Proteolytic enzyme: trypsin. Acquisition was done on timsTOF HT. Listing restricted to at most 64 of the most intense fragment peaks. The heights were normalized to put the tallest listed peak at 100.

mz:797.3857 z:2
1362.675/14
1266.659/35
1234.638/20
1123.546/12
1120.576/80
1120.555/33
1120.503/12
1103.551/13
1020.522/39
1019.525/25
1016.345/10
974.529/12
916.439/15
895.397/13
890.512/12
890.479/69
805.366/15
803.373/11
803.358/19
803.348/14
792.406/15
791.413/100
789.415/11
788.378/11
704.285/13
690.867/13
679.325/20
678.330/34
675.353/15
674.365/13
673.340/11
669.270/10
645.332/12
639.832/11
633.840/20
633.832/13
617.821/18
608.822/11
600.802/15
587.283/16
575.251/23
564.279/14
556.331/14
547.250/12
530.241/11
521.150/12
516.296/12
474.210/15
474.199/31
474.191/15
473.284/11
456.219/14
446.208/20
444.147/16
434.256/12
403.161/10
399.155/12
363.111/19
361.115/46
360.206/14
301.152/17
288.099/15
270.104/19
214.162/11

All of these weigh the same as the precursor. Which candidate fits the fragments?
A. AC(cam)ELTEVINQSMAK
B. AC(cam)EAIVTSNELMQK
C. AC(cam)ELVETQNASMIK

A: AC(cam)ELTEVINQSMAK. b and y ion matches: 13 for A, 2 for B and 6 for C.

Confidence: 0.99
Peaks accounted for: 791.413: y7, 1120.576: y10, 890.479: y8, 361.115: b3, 678.330: y6, 474.199: b4, 1019.525: y9, 575.251: b5, 446.208: a4, 803.358: b7, 916.439: b8, 564.279: y5, 1362.675: y12, 1103.551: y10-NH3, 704.285: b6, 547.250: y5-NH3, 673.340: y12-NH3^2, 788.378: precursor-H2O^2, 608.822: y11-NH3^2, 403.161: int(C(cam)EL)